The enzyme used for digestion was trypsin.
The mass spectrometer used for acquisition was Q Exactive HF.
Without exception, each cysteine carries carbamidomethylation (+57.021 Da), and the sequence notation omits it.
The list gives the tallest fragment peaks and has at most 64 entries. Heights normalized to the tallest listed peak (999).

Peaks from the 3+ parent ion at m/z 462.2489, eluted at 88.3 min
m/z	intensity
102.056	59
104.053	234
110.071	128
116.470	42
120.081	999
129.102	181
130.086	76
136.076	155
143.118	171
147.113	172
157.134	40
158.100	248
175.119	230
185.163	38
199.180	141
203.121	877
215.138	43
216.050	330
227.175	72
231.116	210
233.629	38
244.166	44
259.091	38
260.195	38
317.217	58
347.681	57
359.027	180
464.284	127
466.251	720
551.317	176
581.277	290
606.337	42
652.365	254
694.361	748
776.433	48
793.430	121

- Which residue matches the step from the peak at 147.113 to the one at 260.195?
  The observed gap, 113.082, agrees with the residue mass of leucine or isoleucine (L/I), 113.084.

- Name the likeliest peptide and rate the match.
  1. ILEETFTSFGIK	confident, 99%

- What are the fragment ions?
  102.056 is immonium E, 120.081 is immonium F, 129.102 is y1-H2O+, 130.086 is y1-NH3+, 147.113 is y1+, 199.180 is a2+, 227.175 is b2+, 260.195 is y2+, 317.217 is y3+, 464.284 is y4+, 551.317 is y5+, 652.365 is y6+

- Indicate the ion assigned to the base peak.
  m/z 120.081 = immonium F; the immonium ion of phenylalanine.

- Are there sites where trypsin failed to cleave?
  Missed cleavages: none.